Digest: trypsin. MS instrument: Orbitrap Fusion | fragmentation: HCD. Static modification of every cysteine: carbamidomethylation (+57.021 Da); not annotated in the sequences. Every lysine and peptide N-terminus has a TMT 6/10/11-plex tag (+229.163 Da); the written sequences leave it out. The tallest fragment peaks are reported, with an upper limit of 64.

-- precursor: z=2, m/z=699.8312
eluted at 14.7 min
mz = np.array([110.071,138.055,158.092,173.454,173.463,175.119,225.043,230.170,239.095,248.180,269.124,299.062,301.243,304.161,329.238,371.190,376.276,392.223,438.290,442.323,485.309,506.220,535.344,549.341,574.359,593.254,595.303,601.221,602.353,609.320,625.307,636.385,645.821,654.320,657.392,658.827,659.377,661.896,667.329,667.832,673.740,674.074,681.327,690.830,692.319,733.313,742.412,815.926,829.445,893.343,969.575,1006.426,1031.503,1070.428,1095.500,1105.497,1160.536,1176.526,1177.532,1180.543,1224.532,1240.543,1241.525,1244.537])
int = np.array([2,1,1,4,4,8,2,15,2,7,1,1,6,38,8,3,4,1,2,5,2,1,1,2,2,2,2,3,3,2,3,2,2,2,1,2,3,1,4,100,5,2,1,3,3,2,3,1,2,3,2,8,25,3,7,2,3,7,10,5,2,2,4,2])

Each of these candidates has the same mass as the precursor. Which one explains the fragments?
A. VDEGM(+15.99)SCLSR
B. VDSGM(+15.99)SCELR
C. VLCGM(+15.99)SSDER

Answer: C
Series b and y, matched ions: 4 for A, 4 for B and 10 for C.

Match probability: 0.99
Labelled peaks: parent-CH4SO²⁺ 667.832 | y2 304.161 | b8-CH4SO 1031.503 | intact tag 230.170 | y1 175.119 | b1 329.238 | y9-CH4SO 1006.426 | b8 1095.500 | a1 301.243 | b2 442.323 | y8-CH4SO 893.343 | b3 602.353 | y9 1070.428 | parent-H2O²⁺ 690.830 | b5-CH4SO 742.412 | b4 659.377 | y7-CH4SO 733.313 | y5 593.254 | a3 574.359 | b6-CH4SO 829.445 | y4 506.220 | y1-NH3 158.092